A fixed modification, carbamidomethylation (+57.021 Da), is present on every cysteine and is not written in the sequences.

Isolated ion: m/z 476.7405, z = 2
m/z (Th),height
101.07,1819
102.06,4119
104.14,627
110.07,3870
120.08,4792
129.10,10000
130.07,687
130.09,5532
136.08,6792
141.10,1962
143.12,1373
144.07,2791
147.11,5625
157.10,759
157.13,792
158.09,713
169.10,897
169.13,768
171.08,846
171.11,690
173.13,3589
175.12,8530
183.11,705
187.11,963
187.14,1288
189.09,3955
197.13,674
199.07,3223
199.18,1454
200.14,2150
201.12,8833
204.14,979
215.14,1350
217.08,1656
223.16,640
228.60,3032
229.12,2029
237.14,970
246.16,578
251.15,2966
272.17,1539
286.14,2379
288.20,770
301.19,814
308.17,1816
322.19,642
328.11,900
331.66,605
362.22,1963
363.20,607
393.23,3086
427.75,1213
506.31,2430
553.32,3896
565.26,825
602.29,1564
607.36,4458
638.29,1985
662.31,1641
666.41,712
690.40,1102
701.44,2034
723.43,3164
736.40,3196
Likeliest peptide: DTETLAFR, high
Modified residues: none
Precursor error: +0.3 ppm
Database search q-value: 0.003
Precursor neutral mass: 951.466 Da
Order not shown by the fragments: D1-T2
Peak assignments: Imm-E 102.06; Imm-F 120.08; y1-NH3 158.09; y1 175.12; a2 189.09; b2-H2O 199.07; b2 217.08; y2 322.19; b3-H2O 328.11; y3 393.23; y4 506.31; y5 607.36; y6 736.40

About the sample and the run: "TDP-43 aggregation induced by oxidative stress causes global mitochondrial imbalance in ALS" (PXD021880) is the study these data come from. Organism: Mus musculus. Cleavage enzyme: trypsin. Acquisition was done on Q Exactive HF. Peaks come from MaxQuant's processed lists, in which most multiply charged fragments are given as 1+.